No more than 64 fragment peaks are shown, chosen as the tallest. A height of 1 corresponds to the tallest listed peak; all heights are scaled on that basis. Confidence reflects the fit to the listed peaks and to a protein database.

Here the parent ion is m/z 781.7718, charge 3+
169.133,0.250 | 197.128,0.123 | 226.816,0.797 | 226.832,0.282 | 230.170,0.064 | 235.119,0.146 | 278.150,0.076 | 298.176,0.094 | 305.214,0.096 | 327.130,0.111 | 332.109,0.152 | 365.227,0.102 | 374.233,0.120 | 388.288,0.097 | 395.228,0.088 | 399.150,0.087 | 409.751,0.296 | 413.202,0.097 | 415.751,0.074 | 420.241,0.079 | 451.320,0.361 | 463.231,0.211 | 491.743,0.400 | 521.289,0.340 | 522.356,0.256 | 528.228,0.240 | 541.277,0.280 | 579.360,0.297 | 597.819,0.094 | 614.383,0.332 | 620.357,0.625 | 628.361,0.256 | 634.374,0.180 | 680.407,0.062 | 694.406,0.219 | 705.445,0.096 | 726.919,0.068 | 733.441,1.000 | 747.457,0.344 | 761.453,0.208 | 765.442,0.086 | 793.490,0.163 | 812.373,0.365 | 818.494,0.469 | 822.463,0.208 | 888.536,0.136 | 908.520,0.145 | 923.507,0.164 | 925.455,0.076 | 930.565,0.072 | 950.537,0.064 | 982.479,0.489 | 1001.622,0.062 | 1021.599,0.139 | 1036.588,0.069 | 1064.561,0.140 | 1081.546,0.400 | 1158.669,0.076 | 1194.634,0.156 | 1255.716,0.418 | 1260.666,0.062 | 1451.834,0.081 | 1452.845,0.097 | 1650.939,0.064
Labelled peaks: whole tag (305.214), y(2) (522.356), y(3)-NH3 (620.357), y(4) (694.406), y(5) (765.442), b(4) (812.373), y(6) (822.463), y(7) (923.507), b(5) (925.455), b(6) (982.479), y(8) (1036.588), b(7) (1081.546), b(8) (1194.634)
Possible sequences: {"(tmtpro)-YDDNIGVIILTGAGDK(tmtpro)A": "99%"}
Mods: a TMTpro tag on the N-terminus and a TMTpro tag on K16; Elemental formula: C92[13C]14H173N21[15N]4O33; Precursor error: -1.8 ppm; Peptide ends: one end was not made by the enzyme

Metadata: Enzymatic digestion was performed using trypsin. Spectra from Orbitrap Fusion Lumos.